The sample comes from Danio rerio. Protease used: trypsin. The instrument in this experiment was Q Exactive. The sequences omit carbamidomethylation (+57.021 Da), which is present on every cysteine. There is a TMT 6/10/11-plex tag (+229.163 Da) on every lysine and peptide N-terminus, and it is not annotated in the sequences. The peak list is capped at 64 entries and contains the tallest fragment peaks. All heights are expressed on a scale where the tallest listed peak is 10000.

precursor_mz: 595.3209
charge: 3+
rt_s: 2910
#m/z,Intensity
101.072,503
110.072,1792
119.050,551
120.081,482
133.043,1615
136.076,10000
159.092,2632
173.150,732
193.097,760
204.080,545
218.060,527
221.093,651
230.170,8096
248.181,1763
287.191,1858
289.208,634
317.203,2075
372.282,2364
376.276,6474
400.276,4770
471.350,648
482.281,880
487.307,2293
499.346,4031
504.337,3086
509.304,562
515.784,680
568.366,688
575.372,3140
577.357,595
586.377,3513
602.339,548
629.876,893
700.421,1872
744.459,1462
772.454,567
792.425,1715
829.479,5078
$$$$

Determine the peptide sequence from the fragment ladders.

Precursor m/z 595.3209 at 3+ works out to 1782.941 Da neutral mass.

Reading the y ions from the C-terminus, with water plus a proton (19.018) as the start:
y1 376.276: +357.258 = K(+229.16)
y2 504.337: +128.061 = Q
y3 575.372: +71.035 = A
y5 792.425: +217.053 = tentatively C(+57.02) + G, order unknown
MH+ exceeds the last y ion by 991.52, corresponding to a gap, not read here

Starting from a proton (1.007), the b series reads from the N-terminus:
b1 287.191: +286.184 = G with the terminal +229.16
b2 400.276: +113.085 = L/I
b3 499.346: +99.070 = V
b4 586.377: +87.031 = S
b5 772.454: +186.077 = W
b6 829.479: +57.025 = G

Given the precursor mass, the b ion at 829.479 and the y ion at 792.425 break bonds that are 163.05 apart: Y

These steps get as far as GLVSWGY{217.053}AQK, leaving the gaps open. Mass does not tell L from I, so L stands for either.

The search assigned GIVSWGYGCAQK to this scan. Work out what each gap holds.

GC(cam) weighs 217.052, for the gap of 217.053.
Its calculated mass is 1782.949 Da, and the precursor gives 1782.941.

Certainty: secure
Fragment assignments: 101.072 -> immonium Q, 133.043 -> immonium C(cam), 136.076 -> immonium Y, 159.092 -> immonium W, 193.097 -> int GY-CO, 218.060 -> int GC, 221.093 -> int GY, 230.170 -> cleaved tag, 287.191 -> b1, 372.282 -> a2, 376.276 -> y1, 400.276 -> b2, 471.350 -> a3, 487.307 -> y2-NH3, 499.346 -> b3, 504.337 -> y2, 568.366 -> b4-H2O, 575.372 -> y3, 586.377 -> b4, 744.459 -> a5, 772.454 -> b5, 792.425 -> y5, 829.479 -> b6